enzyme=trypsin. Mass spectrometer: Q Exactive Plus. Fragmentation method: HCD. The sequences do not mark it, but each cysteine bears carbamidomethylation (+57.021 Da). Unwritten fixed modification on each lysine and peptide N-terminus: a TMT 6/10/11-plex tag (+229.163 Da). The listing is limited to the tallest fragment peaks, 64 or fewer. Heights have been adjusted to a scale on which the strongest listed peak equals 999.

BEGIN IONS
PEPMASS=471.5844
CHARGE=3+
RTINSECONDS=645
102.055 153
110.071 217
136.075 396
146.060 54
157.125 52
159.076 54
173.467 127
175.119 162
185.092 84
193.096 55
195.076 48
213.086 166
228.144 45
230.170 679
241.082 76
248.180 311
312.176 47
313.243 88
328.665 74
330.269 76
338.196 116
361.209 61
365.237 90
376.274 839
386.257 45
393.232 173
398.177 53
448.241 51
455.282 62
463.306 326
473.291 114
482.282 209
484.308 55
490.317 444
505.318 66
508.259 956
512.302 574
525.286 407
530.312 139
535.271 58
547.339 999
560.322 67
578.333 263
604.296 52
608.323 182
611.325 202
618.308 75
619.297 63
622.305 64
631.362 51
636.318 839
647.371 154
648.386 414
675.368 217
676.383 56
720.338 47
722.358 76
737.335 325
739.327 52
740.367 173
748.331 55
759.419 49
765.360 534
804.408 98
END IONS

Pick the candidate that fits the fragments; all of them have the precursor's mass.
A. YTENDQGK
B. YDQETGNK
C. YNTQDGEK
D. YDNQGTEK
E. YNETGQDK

Selected: B, YDQETGNK.

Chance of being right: 99%
Annotation:
102.06: E immonium
136.08: Y immonium
159.08: internal TG
230.17: whole tag
365.24: a1
376.27: y1
393.23: b1
473.29: y2-NH3
490.32: y2
508.26: b2
530.31: y3-NH3
547.34: y3
608.32: a3
618.31: b3-H2O
619.30: b3-NH3
631.36: y4-NH3
636.32: b3
648.39: y4
748.33: b4-NH3
759.42: y5-H2O
765.36: b4
Probable second peptide in the scan: MSSSDPDSK (3+), giving b2 448.24, y2 463.31, b3 535.27, y3 578.33, b4 622.31, b5 737.34